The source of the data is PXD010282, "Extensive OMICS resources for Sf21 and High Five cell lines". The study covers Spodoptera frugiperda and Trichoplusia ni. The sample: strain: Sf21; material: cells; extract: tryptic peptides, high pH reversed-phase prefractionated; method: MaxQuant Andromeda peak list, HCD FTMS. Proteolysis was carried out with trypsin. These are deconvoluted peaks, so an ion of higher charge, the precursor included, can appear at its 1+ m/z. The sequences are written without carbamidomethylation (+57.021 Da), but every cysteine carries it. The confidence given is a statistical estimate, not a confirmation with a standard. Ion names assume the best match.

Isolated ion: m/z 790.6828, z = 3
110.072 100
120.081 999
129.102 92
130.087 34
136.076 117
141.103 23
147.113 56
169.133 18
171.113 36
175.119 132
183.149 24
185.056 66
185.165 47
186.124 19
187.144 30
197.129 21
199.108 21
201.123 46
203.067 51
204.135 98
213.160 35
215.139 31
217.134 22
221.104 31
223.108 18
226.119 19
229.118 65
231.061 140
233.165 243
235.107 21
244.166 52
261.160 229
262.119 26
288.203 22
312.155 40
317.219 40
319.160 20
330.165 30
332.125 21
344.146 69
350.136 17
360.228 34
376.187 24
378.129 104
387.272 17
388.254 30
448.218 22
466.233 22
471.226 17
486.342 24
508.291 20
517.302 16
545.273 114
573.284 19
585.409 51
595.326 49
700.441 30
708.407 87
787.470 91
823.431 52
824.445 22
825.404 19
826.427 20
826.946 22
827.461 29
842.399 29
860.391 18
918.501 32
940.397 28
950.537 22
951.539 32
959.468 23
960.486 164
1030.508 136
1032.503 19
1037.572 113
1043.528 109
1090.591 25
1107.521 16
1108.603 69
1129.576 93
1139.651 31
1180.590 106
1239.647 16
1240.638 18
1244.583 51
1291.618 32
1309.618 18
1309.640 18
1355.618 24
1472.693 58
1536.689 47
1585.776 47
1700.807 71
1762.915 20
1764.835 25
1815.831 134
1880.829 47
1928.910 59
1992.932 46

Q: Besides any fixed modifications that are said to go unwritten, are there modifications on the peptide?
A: Yes. Modification list: oxidation on M11.

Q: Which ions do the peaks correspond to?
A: 110.072 -> immonium H | 120.081 -> immonium F | 136.076 -> immonium Y | 175.119 -> y1+ | 203.067 -> a2+ | 231.061 -> b2+ | 344.146 -> int. LDD | 350.136 -> a3+ | 376.187 -> int. DFL | 378.129 -> b3+ | 508.291 -> y4+ | 595.326 -> y5+ | 708.407 -> y6+ | 823.431 -> y7+ | 825.404 -> y13++ | 960.486 -> y8+ | 1043.528 -> y9-CH4SO+ | 1107.521 -> y9+ | 1180.590 -> y10-CH4SO+ | 1244.583 -> y10+ | 1355.618 -> y11-H2O+ | 1472.693 -> y12-CH4SO+ | 1536.689 -> y12+ | 1585.776 -> y13-CH4SO+ | 1700.807 -> y14-CH4SO+ | 1764.835 -> y14+ | 1815.831 -> y15-CH4SO+ | 1928.910 -> y16-CH4SO+ | 1992.932 -> y16+

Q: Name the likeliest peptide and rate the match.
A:
1) DDFLDDLYEHM[Oxidation]HDLSAYVR: confident, 99%